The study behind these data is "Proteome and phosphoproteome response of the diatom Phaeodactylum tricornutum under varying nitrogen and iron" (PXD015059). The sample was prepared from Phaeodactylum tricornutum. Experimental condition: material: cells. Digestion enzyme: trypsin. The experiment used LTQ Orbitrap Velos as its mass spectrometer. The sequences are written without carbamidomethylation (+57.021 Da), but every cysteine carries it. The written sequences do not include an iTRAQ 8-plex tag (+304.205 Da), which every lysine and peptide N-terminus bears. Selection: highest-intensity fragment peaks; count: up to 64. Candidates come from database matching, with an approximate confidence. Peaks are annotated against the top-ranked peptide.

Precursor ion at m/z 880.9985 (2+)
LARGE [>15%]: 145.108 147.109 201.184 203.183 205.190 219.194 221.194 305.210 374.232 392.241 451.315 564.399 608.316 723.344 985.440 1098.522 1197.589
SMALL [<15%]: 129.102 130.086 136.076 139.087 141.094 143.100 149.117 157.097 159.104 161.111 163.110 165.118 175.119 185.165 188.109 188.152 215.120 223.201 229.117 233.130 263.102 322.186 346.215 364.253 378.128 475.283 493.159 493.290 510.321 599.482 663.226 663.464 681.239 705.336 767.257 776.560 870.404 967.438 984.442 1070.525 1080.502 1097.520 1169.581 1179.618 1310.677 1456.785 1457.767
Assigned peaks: 451.315 (y1 +K), 564.399 (y2 +L), 663.464 (y3 +V), 776.560 (y4 +L), 392.241 (b1 +S), 493.290 (b2 +T), 608.316 (b3 +D), 723.344 (b4 +D), 870.404 (b5 +F), 985.440 (b6 +D), 1098.522 (b7 +L), 1197.589 (b8 +V), 1310.677 (b9 +L), 475.283 (b2-H2O), 705.336 (b4-H2O), 967.438 (b6-H2O), 1080.502 (b7-H2O), 364.253 (a1), 1070.525 (a7), 229.117 (internal-DL), 263.102 (internal-DF), 378.128 (internal-DDF), 305.210 (tag ion)
Best match: STDDFDLVLK
Assignment confidence: 99%
Modifications: only the fixed ones; Monoisotopic mass: 1759.9817 Da; Precursor mass error: +0.4 ppm; Matched intensity: 50%; Bonds covered: 9 of 9; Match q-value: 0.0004; Residues the ladder does not order: none